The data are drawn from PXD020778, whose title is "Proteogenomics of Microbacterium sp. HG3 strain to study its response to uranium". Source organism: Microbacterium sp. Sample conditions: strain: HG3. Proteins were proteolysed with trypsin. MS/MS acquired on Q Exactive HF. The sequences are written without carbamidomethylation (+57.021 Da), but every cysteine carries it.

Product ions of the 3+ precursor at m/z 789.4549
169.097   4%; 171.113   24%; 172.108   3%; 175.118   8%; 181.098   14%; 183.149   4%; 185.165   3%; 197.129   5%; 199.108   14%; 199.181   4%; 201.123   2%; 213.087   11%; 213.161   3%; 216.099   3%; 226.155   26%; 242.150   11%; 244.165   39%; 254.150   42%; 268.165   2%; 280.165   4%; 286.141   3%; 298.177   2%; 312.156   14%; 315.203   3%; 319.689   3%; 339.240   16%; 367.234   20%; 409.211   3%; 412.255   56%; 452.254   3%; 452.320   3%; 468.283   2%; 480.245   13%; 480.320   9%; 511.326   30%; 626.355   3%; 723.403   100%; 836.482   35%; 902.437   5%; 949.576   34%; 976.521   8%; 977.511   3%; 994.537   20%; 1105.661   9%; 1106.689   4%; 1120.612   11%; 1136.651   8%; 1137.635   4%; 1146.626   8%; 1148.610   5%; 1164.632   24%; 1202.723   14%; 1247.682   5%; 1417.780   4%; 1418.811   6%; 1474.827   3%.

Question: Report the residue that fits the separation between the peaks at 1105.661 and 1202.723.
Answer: Subtraction gives 97.062, which matches the residue mass of proline (P) (97.053).

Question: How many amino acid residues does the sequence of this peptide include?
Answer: It has 24 residues.

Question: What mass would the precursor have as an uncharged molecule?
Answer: It comes to 2365.343 Da, via (m/z − 1.00728) × 3.

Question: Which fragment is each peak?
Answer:
169.097,int(AP)
171.113,b2
181.098,int(PT-H2O)
185.165,int(VI-CO)
197.129,int(VP)
199.108,int(PT)
201.123,int(TV)
213.087,int(PD)
213.161,int(VI)
226.155,y2-H2O
244.165,y2
254.150,int(PGV)
268.165,b3
298.177,y3-NH3
312.156,int(PDV)
315.203,y3
367.234,int(PGVI)
409.211,int(PDVP)
412.255,y4
468.283,b5
480.245,int(PDVPA)
480.320,int(PGVII)
511.326,y5
626.355,y6
723.403,y7
836.482,y8
949.576,y9
1105.661,y11
1146.626,b12-H2O
1164.632,b12
1202.723,y12
1417.780,b15

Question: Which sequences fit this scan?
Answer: GLPTVVRAPDGTPGVIIPDVPAPK 0.98

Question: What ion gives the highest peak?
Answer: mz=723.403; ion=y7; description=the last 7 residues (PDVPAPK), charge 1+

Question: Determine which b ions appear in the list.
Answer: b2, b3, b5, b12 and b15.

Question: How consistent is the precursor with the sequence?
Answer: The m/z calculates to 789.4529, so the error is +2.5 ppm.